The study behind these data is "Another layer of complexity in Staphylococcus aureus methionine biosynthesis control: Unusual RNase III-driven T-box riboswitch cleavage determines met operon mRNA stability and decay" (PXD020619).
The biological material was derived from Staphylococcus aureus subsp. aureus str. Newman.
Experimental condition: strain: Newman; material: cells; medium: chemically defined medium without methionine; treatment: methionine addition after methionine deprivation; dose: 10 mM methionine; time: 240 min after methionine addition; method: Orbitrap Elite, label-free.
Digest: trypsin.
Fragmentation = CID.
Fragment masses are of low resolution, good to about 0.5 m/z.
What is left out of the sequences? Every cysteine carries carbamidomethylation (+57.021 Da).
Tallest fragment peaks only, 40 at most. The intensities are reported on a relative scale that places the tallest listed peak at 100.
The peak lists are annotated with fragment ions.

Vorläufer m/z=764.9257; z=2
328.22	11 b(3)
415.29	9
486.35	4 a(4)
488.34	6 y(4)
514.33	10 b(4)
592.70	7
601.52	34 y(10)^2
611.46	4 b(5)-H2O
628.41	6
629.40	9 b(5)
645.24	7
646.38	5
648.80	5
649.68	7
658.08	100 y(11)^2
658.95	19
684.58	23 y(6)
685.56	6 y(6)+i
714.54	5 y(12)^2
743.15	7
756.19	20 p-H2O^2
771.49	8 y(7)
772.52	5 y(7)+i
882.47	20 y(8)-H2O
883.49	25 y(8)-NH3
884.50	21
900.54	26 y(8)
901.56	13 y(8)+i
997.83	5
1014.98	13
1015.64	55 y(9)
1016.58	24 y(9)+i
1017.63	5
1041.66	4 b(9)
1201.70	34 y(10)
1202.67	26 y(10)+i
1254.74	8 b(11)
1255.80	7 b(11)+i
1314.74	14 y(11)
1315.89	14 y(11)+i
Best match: TILWDESPVNVKK
ID confidence: firm
Formula: C70H113N17O21 | Monoisotopic mass: 1527.8297 Da | Matched intensity: 82% | Protein match: HTH-type transcriptional regulator MgrA (mgrA, P0C1S0) | Residues: 45-57 | Precursor neutral mass: 1527.837 Da | Cleavage: one end was not made by the enzyme